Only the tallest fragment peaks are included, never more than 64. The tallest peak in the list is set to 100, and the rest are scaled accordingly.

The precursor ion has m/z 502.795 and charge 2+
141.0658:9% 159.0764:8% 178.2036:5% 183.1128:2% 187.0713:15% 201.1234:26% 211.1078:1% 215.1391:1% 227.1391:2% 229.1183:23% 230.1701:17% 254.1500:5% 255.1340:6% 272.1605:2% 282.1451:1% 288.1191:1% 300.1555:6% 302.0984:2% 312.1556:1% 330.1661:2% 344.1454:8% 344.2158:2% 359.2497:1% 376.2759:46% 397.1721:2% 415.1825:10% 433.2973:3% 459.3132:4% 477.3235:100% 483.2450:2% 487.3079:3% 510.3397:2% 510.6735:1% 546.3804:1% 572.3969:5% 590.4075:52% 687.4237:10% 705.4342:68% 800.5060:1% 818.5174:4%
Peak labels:
y1 +K[TMT6plex]	376.2759
y2 +T	477.3235
y3 +L	590.4075
y4 +D	705.4342
y5 +I	818.5174
b2 +AD	187.0713
b3 +I	300.1555
b4 +D	415.1825
y1-NH3	359.2497
y2-H2O	459.3132
y3-H2O	572.3969
y4-H2O	687.4237
y4-H2O(2+)	344.2158
y5-H2O	800.5060
b3-H2O	282.1451
b4-H2O	397.1721
a2	159.0764
a3	272.1605
internal DI-CO	201.1234
internal LT	215.1391
internal DI	229.1183
internal DLT-H2O	312.1556
internal DLT	330.1661
internal DID	344.1454
intact tag	230.1701
Top candidate: ADIDLTK[TMT6plex] [fairly confident]
Theoretical neutral mass: 1003.5753 Da; Intensity explained: 90%; Bonds covered: 5 of 6; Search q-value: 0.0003

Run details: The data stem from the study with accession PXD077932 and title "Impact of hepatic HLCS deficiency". This one is from Mus musculus. The sample: run type: fraction series; material: liver; genotype: Hlcs floxed; time: 24 h fasted; tmt mix: eGFP-injected control and iCre-injected Hlcs liver knockout; fraction: 10. Proteolysis was carried out with trypsin. Peptides were fragmented with HCD and the spectra were recorded on Orbitrap Fusion Lumos.